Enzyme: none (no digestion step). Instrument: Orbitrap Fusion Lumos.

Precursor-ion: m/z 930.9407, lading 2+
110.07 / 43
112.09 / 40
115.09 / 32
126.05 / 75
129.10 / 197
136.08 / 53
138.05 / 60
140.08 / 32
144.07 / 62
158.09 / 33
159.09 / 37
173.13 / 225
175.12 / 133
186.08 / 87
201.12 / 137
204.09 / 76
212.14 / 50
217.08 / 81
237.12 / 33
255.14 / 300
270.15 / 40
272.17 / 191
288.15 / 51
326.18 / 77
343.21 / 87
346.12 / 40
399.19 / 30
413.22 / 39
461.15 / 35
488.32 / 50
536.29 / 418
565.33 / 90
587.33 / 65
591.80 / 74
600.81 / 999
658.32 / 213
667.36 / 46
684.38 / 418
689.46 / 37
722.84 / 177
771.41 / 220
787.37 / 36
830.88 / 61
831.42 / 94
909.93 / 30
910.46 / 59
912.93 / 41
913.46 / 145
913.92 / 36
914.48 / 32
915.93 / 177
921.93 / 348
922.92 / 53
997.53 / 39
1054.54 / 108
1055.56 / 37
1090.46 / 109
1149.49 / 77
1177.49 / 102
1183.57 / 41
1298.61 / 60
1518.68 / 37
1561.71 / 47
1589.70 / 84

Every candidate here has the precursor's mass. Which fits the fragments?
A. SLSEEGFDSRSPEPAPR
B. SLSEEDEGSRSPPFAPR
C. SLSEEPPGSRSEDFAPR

(B)

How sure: almost certain
Fragment annotation: 112.09 immonium R-NH3; 158.09 y1-NH3; 173.13 a2; 175.12 y1; 201.12 b2; 217.08 internal SE; 255.14 y2-NH3; 270.15 b3-H2O; 272.17 y2; 288.15 b3; 326.18 y3-NH3; 343.21 y3; 346.12 internal SEE; 399.19 b4-H2O; 413.22 internal PPFA; 461.15 internal SEED; 536.29 y10^2; 587.33 y5; 591.80 y11-H2O^2; 600.81 y11^2; 658.32 y12^2; 667.36 y6-NH3; 684.38 y6; 722.84 y13^2; 771.41 y7; 787.37 y14^2; 830.88 y15^2; 921.93 prec-H2O^2; 997.53 y9-NH3; 1054.54 y10-NH3; 1090.46 b10; 1177.49 b11; 1298.61 y12-NH3; 1518.68 b14; 1561.71 a15; 1589.70 b15